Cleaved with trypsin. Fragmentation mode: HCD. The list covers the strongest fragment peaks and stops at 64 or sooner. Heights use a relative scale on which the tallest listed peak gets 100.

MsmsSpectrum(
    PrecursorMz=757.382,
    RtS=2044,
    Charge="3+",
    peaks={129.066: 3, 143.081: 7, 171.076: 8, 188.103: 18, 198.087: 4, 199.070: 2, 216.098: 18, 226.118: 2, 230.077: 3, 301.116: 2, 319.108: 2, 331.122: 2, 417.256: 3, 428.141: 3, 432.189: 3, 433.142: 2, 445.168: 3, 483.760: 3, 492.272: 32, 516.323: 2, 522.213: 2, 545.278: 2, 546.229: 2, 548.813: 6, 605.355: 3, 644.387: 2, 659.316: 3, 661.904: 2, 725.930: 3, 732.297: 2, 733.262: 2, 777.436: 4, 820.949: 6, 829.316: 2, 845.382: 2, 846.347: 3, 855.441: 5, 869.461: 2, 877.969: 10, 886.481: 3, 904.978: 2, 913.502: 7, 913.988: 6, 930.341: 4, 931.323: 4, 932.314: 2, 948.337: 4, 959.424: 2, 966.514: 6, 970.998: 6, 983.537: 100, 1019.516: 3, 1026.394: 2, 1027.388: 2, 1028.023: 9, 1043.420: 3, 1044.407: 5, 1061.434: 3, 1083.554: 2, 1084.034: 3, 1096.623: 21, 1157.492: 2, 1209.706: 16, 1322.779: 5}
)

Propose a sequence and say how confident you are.
1. NTNDANSCQIIIPQNQVNRK - 0.99

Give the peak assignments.
| m/z | ion |
|---|---|
| 188.103 | a2 |
| 198.087 | b2-H2O |
| 199.070 | b2-NH3 |
| 216.098 | b2 |
| 226.118 | internal PQ |
| 230.077 | internal ND |
| 301.116 | internal NDA |
| 319.108 | internal SCQ |
| 331.122 | internal TND |
| 417.256 | y3 |
| 428.141 | b4-NH3 |
| 432.189 | internal SCQI |
| 445.168 | b4 |
| 483.760 | y8-NH3++ |
| 492.272 | y8++ |
| 516.323 | y4 |
| 548.813 | y9++ |
| 605.355 | y10++ |
| 644.387 | y5 |
| 661.904 | y11++ |
| 725.930 | y12++ |
| 777.436 | y13++ |
| 820.949 | y14++ |
| 869.461 | y7-NH3 |
| 877.969 | y15++ |
| 886.481 | y7 |
| 904.978 | y16-NH3++ |
| 913.502 | y16++ |
| 930.341 | b9-H2O |
| 931.323 | b9-NH3 |
| 948.337 | b9 |
| 966.514 | y8-NH3 |
| 970.998 | y17++ |
| 983.537 | y8 |
| 1019.516 | y18-NH3++ |
| 1028.023 | y18++ |
| 1043.420 | b10-H2O |
| 1044.407 | b10-NH3 |
| 1061.434 | b10 |
| 1096.623 | y9 |
| 1157.492 | b11-NH3 |
| 1209.706 | y10 |
| 1322.779 | y11 |